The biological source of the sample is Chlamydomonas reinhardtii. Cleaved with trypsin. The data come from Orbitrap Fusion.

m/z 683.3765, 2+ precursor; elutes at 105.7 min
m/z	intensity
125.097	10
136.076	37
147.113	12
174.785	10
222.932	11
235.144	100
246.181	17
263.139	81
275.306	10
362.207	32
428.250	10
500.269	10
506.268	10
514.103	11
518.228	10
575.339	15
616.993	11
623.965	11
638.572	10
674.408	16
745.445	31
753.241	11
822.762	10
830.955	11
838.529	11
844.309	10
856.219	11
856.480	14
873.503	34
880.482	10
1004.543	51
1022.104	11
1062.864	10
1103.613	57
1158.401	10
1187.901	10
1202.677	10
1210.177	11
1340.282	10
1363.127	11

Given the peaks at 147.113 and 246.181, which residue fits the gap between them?
The gap is 99.068, which matches valine (V), residue mass 99.068.

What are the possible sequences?
* YVVMQAVSELVK (confident, 99%)

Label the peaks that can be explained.
Imm-Y 136.076; y1 147.113; a2 235.144; y2 246.181; b2 263.139; b3 362.207; y8-H2O^2 428.250; y5 575.339; y6 674.408; y7 745.445; y8-NH3 856.480; y8 873.503; y9 1004.543; y10 1103.613; y11 1202.677

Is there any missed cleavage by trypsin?
Missed sites: 0.

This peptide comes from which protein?
pyruvate dehydrogenase (acetyl-transferring) (CHLRE_03g194200v5, A0A2K3DYL5), residues 253 to 264.